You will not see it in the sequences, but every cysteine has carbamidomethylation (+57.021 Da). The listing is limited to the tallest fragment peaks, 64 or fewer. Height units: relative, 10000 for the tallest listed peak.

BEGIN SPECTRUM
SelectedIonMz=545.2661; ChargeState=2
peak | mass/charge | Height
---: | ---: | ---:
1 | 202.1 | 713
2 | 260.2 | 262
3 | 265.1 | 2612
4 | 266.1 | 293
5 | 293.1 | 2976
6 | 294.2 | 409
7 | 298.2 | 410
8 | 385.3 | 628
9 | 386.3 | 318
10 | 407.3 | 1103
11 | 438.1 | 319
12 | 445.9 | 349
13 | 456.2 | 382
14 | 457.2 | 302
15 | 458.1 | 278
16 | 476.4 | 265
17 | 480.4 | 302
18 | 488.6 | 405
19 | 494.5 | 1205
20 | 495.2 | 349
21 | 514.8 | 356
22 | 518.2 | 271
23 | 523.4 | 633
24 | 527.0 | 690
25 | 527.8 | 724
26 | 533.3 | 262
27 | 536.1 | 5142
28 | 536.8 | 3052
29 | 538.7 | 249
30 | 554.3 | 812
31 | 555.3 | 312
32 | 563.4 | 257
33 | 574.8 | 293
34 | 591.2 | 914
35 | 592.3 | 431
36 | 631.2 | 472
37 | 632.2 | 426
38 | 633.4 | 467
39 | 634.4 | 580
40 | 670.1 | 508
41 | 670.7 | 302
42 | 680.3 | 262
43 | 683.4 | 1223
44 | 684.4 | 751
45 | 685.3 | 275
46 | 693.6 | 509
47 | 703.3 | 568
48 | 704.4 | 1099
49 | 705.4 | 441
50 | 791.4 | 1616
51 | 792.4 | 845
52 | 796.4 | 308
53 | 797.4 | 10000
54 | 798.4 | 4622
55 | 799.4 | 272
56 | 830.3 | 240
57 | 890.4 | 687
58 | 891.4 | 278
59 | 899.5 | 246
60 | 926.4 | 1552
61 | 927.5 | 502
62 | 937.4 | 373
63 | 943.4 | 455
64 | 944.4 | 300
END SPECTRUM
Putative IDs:
1. YENEFFLK [99%]
Modified residues: none
Calculated monoisotopic mass: 1088.5179 Da
Error: -0.2 ppm
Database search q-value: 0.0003
Measured neutral mass: 1088.518 Da
Residues whose order the peaks leave open: Y1-E2, N3-E4
Ion assignments:
- 260.2: y(2)+
- 265.1: a(2)+
- 293.1: b(2)+
- 407.3: y(3)+ or b(3)+
- 518.2: b(4)-H2O+
- 554.3: y(4)+
- 555.3: y(4)+ 13C
- 683.4: y(5)+ or b(5)+
- 797.4: y(6)+
- 798.4: y(6)+ 13C
- 830.3: b(6)+
- 926.4: y(7)+ or b(7)-NH3+
- 943.4: b(7)+
- 944.4: b(7)+ 13C

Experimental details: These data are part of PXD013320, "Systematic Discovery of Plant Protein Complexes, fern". Material from Ceratopteris richardii was analysed. The sample: run type: fraction series; material: frond extract; extract: native extract, size exclusion chromatography. enzyme=trypsin. Instrument | Orbitrap Fusion. Fragment masses are of low resolution, good to about 0.5 m/z.